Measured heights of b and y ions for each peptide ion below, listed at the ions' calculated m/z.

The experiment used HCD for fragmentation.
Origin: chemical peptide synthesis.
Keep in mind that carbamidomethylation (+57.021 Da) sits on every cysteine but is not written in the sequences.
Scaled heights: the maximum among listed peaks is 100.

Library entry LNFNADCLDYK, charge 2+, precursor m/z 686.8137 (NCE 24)
* peak 147.113 10 "y1"
* peak 228.134 100 "b2"
* peak 310.176 33 "y2"
* peak 375.203 18 "b3"
* peak 425.203 18 "y3"
* peak 489.246 6 "b4"
* peak 499.716 2 "y8²⁺"
* peak 538.287 8 "y4"
* peak 560.283 7 "b5"
* peak 573.250 26 "y9²⁺"
* peak 630.272 12 "y10²⁺"
* peak 675.310 3 "b6"
* peak 698.318 19 "y5"
* peak 813.345 47 "y6"
* peak 835.340 1 "b7"
* peak 884.382 51 "y7"
* peak 948.424 1 "b8"
* peak 998.425 61 "y8"
* peak 1063.451 6 "b9"
* peak 1145.493 85 "y9"
* peak 1226.515 2 "b10"
* peak 1259.536 12 "y10"

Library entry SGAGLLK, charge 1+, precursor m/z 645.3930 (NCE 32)
* peak 145.061 4 "b2"
* peak 147.113 25 "y1"
* peak 216.098 7 "b3"
* peak 260.197 70 "y2"
* peak 273.119 64 "b4"
* peak 373.281 14 "y3"
* peak 386.203 100 "b5"
* peak 430.302 25 "y4"
* peak 499.287 20 "b6"
* peak 501.340 13 "y5"
* peak 558.361 6 "y6"

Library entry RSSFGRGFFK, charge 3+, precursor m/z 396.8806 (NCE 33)
* peak 147.113 40 "y1"
* peak 244.140 5 "b2"
* peak 294.181 12 "y2"
* peak 331.172 35 "b3"
* peak 346.185 35 "b6²⁺"
* peak 374.696 73 "b7²⁺"
* peak 448.230 100 "b8²⁺"
* peak 478.241 12 "b4"
* peak 498.271 5 "y4"
* peak 516.767 2 "y9²⁺"
* peak 521.765 38 "b9²⁺"
* peak 535.262 12 "b5"
* peak 895.453 8 "b8"

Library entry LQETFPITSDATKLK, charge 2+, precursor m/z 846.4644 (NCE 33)
* peak 147.113 4 "y1"
* peak 242.150 56 "b2"
* peak 260.197 4 "y2"
* peak 371.193 19 "b3"
* peak 388.292 5 "y3"
* peak 472.240 9 "b4"
* peak 489.340 6 "y4"
* peak 537.314 8 "y10²⁺"
* peak 560.377 11 "y5"
* peak 610.848 3 "y11²⁺"
* peak 619.309 2 "b5"
* peak 675.404 3 "y6"
* peak 716.870 1 "b13²⁺"
* peak 762.436 8 "y7"
* peak 829.445 2 "b7"
* peak 863.483 22 "y8"
* peak 976.567 7 "y9"
* peak 1073.620 100 "y10"
* peak 1220.688 16 "y11"
* peak 1321.736 15 "y12"
* peak 1450.779 15 "y13"

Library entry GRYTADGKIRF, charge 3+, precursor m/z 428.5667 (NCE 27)
* peak 214.130 3 "b2"
* peak 239.624 2 "b4²⁺"
* peak 275.143 1 "b5²⁺"
* peak 282.187 5 "y4²⁺"
* peak 310.698 100 "y5²⁺"
* peak 322.187 7 "y2"
* peak 332.656 1 "b6²⁺"
* peak 368.211 8 "y6²⁺"
* peak 377.193 3 "b3"
* peak 403.730 2 "y7²⁺"
* peak 435.271 61 "y3"
* peak 478.241 12 "b4"
* peak 535.785 3 "y9²⁺"
* peak 549.278 14 "b5"
* peak 559.807 1 "b10²⁺"
* peak 563.366 5 "y4"
* peak 620.388 14 "y5"
* peak 664.305 78 "b6"
* peak 721.326 10 "b7"
* peak 735.415 10 "y6"
* peak 806.452 1 "y7"

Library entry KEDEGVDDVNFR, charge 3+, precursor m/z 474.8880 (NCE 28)
* peak 175.119 12 "y1"
* peak 268.153 4 "y4²⁺"
* peak 322.187 19 "y2"
* peak 373.172 6 "b3"
* peak 436.230 100 "y3"
* peak 502.214 8 "b4"
* peak 535.299 40 "y4"
* peak 559.236 67 "b5"
* peak 650.326 40 "y5"
* peak 658.304 30 "b6"
* peak 765.353 60 "y6"
* peak 773.331 10 "b7"
* peak 888.358 41 "b8"

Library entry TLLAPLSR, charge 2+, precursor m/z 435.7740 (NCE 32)
* peak 175.119 9 "y1"
* peak 215.139 48 "b2"
* peak 236.648 16 "y4²⁺"
* peak 262.151 2 "y2"
* peak 328.223 9 "b3"
* peak 375.235 2 "y3"
* peak 472.288 53 "y4"
* peak 543.325 47 "y5"
* peak 656.409 100 "y6"
* peak 769.493 2 "y7"

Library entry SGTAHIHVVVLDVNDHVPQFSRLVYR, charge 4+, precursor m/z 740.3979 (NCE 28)
* peak 175.119 24 "y1"
* peak 246.108 6 "b3"
* peak 352.677 29 "b7²⁺"
* peak 402.212 59 "b8²⁺"
* peak 451.746 76 "b9²⁺"
* peak 454.204 29 "b5"
* peak 467.930 12 "y11³⁺"
* peak 501.280 47 "b10²⁺"
* peak 506.272 6 "y12³⁺"
* peak 544.286 12 "y13³⁺"
* peak 557.822 6 "b11²⁺"
* peak 567.289 35 "b6"
* peak 577.309 53 "y14³⁺"
* peak 583.327 82 "y9²⁺"
* peak 615.336 59 "b12²⁺"
* peak 615.652 12 "y15³⁺"
* peak 632.862 24 "y10²⁺"
* peak 653.346 12 "y16³⁺"
* peak 686.369 12 "y17³⁺"
* peak 701.391 100 "y11²⁺"
* peak 704.347 41 "b7"
* peak 719.392 18 "y18³⁺"
* peak 758.905 35 "y12²⁺"
* peak 779.405 12 "b15²⁺"
* peak 798.101 18 "y20³⁺"
* peak 803.416 41 "b8"
* peak 815.926 76 "y13²⁺"
* peak 835.796 6 "y21³⁺"
* peak 847.934 18 "b16²⁺"
* peak 865.460 47 "y14²⁺"
* peak 897.468 12 "b17²⁺"
* peak 902.484 35 "b9"
* peak 922.974 71 "y15²⁺"
* peak 945.995 12 "b18²⁺"
* peak 979.516 41 "y16²⁺"
* peak 1001.553 12 "b10"
* peak 1029.050 35 "y17²⁺"
* peak 1078.584 24 "y18²⁺"
* peak 1114.637 6 "b11"
* peak 1128.118 6 "y19²⁺"
* peak 1229.664 18 "b12"

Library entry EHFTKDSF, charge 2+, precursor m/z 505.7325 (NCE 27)
* peak 166.086 54 "y1"
* peak 253.118 18 "y2"
* peak 267.109 69 "b2"
* peak 379.677 3 "b6²⁺"
* peak 414.177 39 "b3"
* peak 423.193 46 "b7²⁺"
* peak 441.211 51 "y7²⁺"
* peak 496.240 22 "y4"
* peak 515.225 2 "b4"
* peak 597.288 38 "y5"
* peak 643.320 3 "b5"
* peak 744.356 100 "y6"
* peak 758.347 5 "b6"
* peak 845.379 28 "b7"
* peak 881.415 3 "y7"

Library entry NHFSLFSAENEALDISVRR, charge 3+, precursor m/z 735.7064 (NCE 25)
* peak 175.119 3 "y1"
* peak 252.109 57 "b2"
* peak 315.706 15 "y5²⁺"
* peak 399.178 19 "b3"
* peak 465.280 3 "y8²⁺"
* peak 486.210 4 "b4"
* peak 586.823 4 "y10²⁺"
* peak 599.294 3 "b5"
* peak 630.405 5 "y5"
* peak 638.783 1 "b11²⁺"
* peak 686.863 3 "y12²⁺"
* peak 730.379 100 "y13²⁺"
* peak 746.362 3 "b6"
* peak 803.913 27 "y14²⁺"
* peak 860.455 13 "y15²⁺"
* peak 903.971 63 "y16²⁺"
* peak 977.505 94 "y17²⁺"
* peak 1033.474 1 "b9"
* peak 1575.707 2 "b14"

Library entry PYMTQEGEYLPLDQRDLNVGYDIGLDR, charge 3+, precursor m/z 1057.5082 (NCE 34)
* peak 175.119 58 "y1"
* peak 261.123 100 "b2"
* peak 290.146 5 "y2"
* peak 392.164 18 "b3"
* peak 403.230 2 "y3"
* peak 460.251 10 "y4"
* peak 493.212 9 "b4"
* peak 573.336 85 "y5"
* peak 621.270 5 "b5"
* peak 688.362 3 "y6"
* peak 750.313 4 "b6"
* peak 753.389 3 "y13²⁺"
* peak 817.418 55 "y14²⁺"
* peak 851.426 2 "y7"
* peak 874.932 2 "y15²⁺"
* peak 908.447 10 "y8"
* peak 936.377 2 "b8"
* peak 980.000 18 "y17²⁺"
* peak 1007.516 4 "y9"
* peak 1036.542 6 "y18²⁺"
* peak 1099.440 1 "b9"
* peak 1118.074 7 "y19²⁺"
* peak 1121.559 4 "y10"
* peak 1182.595 2 "y20²⁺"
* peak 1211.106 11 "y21²⁺"
* peak 1234.643 10 "y11"
* peak 1275.627 7 "y22²⁺"
* peak 1339.656 2 "y23²⁺"
* peak 1349.670 4 "y12"
* peak 1390.180 3 "y24²⁺"
* peak 1455.701 2 "y25²⁺"
* peak 1633.829 2 "y14"